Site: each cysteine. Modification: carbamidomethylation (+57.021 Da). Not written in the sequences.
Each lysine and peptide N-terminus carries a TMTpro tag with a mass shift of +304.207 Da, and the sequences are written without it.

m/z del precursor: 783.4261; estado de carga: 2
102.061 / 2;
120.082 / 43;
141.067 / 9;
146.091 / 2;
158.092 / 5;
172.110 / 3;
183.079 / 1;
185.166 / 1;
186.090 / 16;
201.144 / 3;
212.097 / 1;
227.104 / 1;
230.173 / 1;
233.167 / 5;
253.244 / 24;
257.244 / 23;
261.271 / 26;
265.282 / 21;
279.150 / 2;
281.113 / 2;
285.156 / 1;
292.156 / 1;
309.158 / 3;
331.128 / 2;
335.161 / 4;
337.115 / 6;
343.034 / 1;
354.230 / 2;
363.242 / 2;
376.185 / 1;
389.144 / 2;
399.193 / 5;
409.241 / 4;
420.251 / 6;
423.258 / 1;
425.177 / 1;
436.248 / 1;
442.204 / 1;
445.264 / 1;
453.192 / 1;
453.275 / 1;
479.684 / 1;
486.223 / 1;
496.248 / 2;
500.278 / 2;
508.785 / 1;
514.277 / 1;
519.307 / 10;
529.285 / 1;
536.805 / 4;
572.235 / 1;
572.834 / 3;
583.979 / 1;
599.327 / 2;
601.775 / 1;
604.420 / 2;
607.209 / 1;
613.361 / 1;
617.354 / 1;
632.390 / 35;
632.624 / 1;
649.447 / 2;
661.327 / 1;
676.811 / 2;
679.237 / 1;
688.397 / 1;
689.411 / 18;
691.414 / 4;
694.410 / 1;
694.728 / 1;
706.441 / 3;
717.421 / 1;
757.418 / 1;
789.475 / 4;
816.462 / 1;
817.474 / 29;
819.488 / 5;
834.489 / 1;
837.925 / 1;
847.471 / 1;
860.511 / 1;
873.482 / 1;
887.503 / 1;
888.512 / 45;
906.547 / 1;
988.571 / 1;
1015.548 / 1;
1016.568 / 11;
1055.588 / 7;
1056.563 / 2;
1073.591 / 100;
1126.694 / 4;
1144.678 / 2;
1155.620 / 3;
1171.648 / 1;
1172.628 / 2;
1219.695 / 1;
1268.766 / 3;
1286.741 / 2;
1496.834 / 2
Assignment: DVLGQAQGVLFD
ID confidence: confident
Lower-ranked matches: -
Modified residues: only the fixed ones; Molecular formula: C64[13C]7H113N15[15N]2O22; Monoisotopic mass: 1564.8422 Da; Precursor error: -2.9 ppm; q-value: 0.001; Protein: Chronophin (Pdxp, A0A3L7I513); Protein positions: 14-25; Protein's organism: Cricetulus griseus; Specificity: one end was not made by the enzyme
Assigned peaks: [(120.082, "F immonium"), (281.113, "y2"), (285.156, "QGV internal"), (376.185, "y3-H2O"), (519.307, "b2"), (632.390, "b3"), (689.411, "b4"), (789.475, "a5"), (817.474, "b5"), (860.511, "a6"), (888.512, "b6"), (988.571, "a7"), (1016.568, "b7"), (1055.588, "b8-H2O"), (1056.563, "b8-NH3"), (1073.591, "b8"), (1155.620, "b9-NH3")]

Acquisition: Organism(s): Cricetulus griseus. Recorded for this sample: run type: fraction series; strain: CHO-K1 GS; material: cells; extract: tryptic peptides, high pH reversed-phase fraction; fraction: fraction 2. Enzymatic digestion was performed using trypsin. For these measurements the instrument was timsTOF Pro.